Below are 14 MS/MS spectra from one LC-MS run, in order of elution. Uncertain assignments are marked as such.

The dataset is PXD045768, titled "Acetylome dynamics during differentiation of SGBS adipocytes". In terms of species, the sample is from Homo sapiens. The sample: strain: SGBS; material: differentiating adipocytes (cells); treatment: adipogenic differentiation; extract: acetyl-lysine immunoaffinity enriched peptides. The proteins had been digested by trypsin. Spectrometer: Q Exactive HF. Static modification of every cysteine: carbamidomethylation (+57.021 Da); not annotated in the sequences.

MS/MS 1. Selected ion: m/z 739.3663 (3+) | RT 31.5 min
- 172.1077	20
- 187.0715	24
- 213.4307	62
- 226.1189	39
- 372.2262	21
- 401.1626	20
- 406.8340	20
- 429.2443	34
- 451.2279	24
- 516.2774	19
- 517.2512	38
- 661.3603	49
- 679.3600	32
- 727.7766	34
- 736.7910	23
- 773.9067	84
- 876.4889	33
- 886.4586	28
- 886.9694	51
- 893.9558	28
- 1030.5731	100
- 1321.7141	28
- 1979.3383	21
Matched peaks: 187.0715 = b2 | 226.1189 = int. PGA | 372.2262 = y4 | 429.2443 = y5 | 451.2279 = int. PGAPGA | 517.2512 = int. PGAPGH | 661.3603 = y15^2+ | 773.9067 = y18^2+ | 876.4889 = y10 | 886.4586 = y21^2+ | 1030.5731 = y12 | 1321.7141 = y15
Possible peptides: {"GENGSPGAPGAPGHPGPPGPVGPAGK": "90%"}

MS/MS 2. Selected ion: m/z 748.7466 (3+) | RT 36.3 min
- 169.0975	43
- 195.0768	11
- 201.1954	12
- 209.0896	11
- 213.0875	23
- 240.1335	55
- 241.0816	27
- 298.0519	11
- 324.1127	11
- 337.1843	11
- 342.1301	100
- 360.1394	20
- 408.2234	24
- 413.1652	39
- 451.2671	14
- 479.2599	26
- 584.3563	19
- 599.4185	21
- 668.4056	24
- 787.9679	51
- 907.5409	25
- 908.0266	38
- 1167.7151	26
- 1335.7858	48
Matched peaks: 169.0975 = int. AP | 240.1335 = int. APA | 241.0816 = b2-H2O | 337.1843 = int. PAAP | 342.1301 = b3-H2O | 360.1394 = b3 | 408.2234 = int. PAAPA | 413.1652 = b4-H2O | 479.2599 = int. PAAPAA | 584.3563 = y10^2+ | 599.4185 = y5 | 668.4056 = y12^2+ | 787.9679 = y15^2+ | 907.5409 = y18^2+ | 1167.7151 = y10 | 1335.7858 = y12
Possible peptides: {"[Acetyl]-SETAPAAPAAPAPAEK[Acetyl]TPVKKK": "75%", "[Acetyl]-SETAPAAPAAPAPAEKTPVK[Acetyl]KK": "5%", "[Acetyl]-SETAPAAPAAPAPAEKTPVKK[Acetyl]K": "5%"}
The site of the modification is ambiguous.

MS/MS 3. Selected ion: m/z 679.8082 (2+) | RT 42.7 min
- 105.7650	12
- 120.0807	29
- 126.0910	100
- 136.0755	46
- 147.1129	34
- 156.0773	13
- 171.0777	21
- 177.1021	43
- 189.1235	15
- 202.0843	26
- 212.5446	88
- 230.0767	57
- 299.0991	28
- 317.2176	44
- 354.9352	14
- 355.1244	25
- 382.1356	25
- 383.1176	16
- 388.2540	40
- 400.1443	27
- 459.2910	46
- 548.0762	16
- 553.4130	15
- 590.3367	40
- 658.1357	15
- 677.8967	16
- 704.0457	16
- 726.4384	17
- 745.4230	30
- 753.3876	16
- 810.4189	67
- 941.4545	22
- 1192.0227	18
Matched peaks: 126.0910 = imm. K(ac)-NH3 | 136.0755 = imm. Y | 147.1129 = y1 | 202.0843 = a2 | 230.0767 = b2 | 299.0991 = b3-H2O | 317.2176 = y2 | 388.2540 = y3 | 400.1443 = b4-H2O | 459.2910 = y4 | 590.3367 = y5 | 753.3876 = y6 | 810.4189 = y7 | 941.4545 = y8
Possible peptides: {"DNSTMGYMAAK[Acetyl]K": "95%", "DNSTMGYMAAKK[Acetyl]": "5%"}
The site of the modification is ambiguous.

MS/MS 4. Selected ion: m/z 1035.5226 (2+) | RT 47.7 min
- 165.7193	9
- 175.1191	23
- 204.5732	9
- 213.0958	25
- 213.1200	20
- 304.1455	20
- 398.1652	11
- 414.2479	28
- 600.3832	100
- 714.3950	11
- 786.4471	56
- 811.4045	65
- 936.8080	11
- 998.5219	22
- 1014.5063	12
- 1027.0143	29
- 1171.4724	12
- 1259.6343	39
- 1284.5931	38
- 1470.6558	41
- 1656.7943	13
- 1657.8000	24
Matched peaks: 175.1191 = y1 | 398.1652 = int. PAND | 414.2479 = b4 | 600.3832 = y5 | 786.4471 = y7 | 811.4045 = b8 | 998.5219 = y9 | 1027.0143 = precursor-NH3^2+ | 1259.6343 = y11 | 1284.5931 = b12 | 1470.6558 = b14 | 1656.7943 = y15 | 1657.8000 = y15 isotope
Possible peptides: {"GTVRPANDFNPDADAK[Acetyl]ALR": "90%"}

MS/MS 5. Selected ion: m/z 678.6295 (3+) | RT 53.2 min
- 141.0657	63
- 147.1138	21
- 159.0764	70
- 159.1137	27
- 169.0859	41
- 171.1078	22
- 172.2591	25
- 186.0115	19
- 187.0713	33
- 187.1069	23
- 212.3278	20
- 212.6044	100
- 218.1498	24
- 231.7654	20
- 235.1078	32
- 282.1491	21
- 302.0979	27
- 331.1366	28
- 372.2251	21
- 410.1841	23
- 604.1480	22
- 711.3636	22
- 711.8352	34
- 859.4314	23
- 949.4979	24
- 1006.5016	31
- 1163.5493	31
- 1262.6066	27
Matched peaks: 147.1138 = y1 | 159.0764 = a2 | 187.0713 = b2 | 218.1498 = y2 | 302.0979 = b3 | 711.8352 = y11^2+ | 1163.5493 = y9
Possible peptides: {"GEDFYCVTCHETK[Acetyl]FAK": "90%"}

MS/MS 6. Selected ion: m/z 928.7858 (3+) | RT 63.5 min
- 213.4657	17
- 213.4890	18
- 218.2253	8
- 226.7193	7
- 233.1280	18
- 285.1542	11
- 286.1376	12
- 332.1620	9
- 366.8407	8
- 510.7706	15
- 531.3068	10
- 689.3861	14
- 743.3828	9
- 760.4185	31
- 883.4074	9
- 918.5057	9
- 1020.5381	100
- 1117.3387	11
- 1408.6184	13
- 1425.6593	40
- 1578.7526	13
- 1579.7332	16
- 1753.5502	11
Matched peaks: 285.1542 = int. GGK[Acetyl] | 286.1376 = b3 | 332.1620 = int. PYA | 510.7706 = y10^2+ | 531.3068 = y5 | 689.3861 = y7 | 743.3828 = y8-NH3 | 760.4185 = y8 | 1020.5381 = y10 | 1408.6184 = b14 | 1578.7526 = b15
Possible peptides: {"GVEVTVGHEQEEGGK[Acetyl]WPYAGTAEAIK": "90%"}

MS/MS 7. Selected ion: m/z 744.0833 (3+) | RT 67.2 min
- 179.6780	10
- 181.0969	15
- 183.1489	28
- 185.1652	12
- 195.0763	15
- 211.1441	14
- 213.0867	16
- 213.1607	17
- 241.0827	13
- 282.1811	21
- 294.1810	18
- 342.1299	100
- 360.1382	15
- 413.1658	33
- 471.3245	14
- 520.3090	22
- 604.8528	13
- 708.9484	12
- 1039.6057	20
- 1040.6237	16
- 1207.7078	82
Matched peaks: 183.1489 = int. PL-CO | 211.1441 = int. PL | 241.0827 = b2-H2O | 282.1811 = int. APL | 342.1299 = b3-H2O | 360.1382 = b3 | 413.1658 = b4-H2O | 471.3245 = y4 | 520.3090 = y9^2+ | 1039.6057 = y9 | 1207.7078 = y11
Possible peptides: {"[Acetyl]-SETAPLAPTIPAPAEK[Acetyl]TPVKK": "55%"}

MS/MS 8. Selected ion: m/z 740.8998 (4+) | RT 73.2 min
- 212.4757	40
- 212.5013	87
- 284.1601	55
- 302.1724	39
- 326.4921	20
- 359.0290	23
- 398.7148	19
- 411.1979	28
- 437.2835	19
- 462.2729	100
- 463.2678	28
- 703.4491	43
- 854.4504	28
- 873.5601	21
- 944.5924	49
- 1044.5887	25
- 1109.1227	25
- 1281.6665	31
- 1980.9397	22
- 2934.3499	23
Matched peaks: 284.1601 = b3-H2O | 302.1724 = b3 | 437.2835 = y7^2+ | 462.2729 = y4 | 703.4491 = y6 | 873.5601 = y7 | 944.5924 = y8
Possible peptides: {"SITVTQDEGIRPSTTMEGLAK[Acetyl]LKPAFK": "55%"}

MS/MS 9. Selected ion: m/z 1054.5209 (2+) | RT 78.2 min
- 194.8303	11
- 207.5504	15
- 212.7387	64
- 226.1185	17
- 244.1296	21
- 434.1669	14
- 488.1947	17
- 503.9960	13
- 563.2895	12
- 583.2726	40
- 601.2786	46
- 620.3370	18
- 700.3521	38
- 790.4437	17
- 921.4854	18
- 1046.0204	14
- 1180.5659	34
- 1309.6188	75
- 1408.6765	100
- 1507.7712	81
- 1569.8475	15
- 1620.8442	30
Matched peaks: 244.1296 = int. DK | 488.1947 = b4 | 583.2726 = b5-H2O | 601.2786 = b5 | 620.3370 = y6 | 700.3521 = b6 | 790.4437 = y7 | 921.4854 = y8 | 1046.0204 = precursor-NH3^2+ | 1180.5659 = y10 | 1309.6188 = y11 | 1408.6765 = y12 | 1507.7712 = y13 | 1620.8442 = y14
Possible peptides: {"EDDKLVVECVMK[Acetyl]GVTSTR": "90%"}

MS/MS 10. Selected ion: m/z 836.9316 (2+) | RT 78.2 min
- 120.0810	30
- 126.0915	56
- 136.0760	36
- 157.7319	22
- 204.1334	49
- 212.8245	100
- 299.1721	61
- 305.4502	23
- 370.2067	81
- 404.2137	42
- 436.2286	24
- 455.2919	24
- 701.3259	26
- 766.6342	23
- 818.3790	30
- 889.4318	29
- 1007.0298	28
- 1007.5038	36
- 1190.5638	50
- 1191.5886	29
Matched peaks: 126.0915 = imm. K(ac)-NH3 | 204.1334 = y2 | 299.1721 = b3 | 370.2067 = b4 | 404.2137 = y4 | 818.3790 = y8 | 889.4318 = y9 | 1190.5638 = y11
Possible peptides: {"IANAIMK[Acetyl]AADEVAEGK": "90%"}

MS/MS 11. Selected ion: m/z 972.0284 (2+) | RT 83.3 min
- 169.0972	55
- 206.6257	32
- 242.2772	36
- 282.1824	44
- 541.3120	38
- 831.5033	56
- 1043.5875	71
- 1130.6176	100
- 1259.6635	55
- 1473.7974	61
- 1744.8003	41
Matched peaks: 169.0972 = int. PA | 282.1824 = int. PAI | 831.5033 = y6 | 1043.5875 = y8 | 1130.6176 = y9 | 1259.6635 = y10 | 1473.7974 = y12
Possible peptides: {"STPAITLESPDIK[Acetyl]YPLR": "90%"}

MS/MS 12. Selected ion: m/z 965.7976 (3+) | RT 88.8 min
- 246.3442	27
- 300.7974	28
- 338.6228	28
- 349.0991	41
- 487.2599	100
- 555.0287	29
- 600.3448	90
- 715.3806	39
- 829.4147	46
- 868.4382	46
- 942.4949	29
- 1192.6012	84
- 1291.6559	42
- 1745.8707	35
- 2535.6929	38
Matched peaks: 349.0991 = int. CGM | 487.2599 = y4 | 600.3448 = y5 | 715.3806 = y6 | 829.4147 = y7 | 942.4949 = y8 | 1192.6012 = y10 | 1291.6559 = y11
Possible peptides: {"SYDQVHSGK[Acetyl]LVCGMVSYLNDLPSQR": "90%"}

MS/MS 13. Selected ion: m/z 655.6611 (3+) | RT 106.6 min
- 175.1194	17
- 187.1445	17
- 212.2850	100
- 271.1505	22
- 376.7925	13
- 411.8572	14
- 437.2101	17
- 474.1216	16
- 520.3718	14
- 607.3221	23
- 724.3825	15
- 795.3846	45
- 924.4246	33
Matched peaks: 175.1194 = y1 | 187.1445 = a2 | 607.3221 = y4 | 795.3846 = y6 | 924.4246 = y7
Possible peptides: {"TLNDELEIIEGMK[Acetyl]FDR": "90%"}

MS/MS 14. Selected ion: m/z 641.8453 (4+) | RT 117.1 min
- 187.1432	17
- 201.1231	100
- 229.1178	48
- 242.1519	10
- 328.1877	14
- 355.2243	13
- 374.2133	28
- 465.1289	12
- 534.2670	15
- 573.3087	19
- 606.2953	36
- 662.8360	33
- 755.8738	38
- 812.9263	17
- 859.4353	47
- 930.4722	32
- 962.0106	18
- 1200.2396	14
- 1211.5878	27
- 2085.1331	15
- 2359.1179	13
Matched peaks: 201.1231 = a2 | 229.1178 = b2 | 328.1877 = b3 | 374.2133 = y4 | 534.2670 = y11^2+ | 573.3087 = y6 | 606.2953 = y13^2+ | 662.8360 = y14^2+ | 755.8738 = y15^2+ | 859.4353 = y9 | 930.4722 = y10 | 1211.5878 = y13
Possible peptides: {"DLVTTLGGALLWLSGHAGTQAQGAAR": "90%"}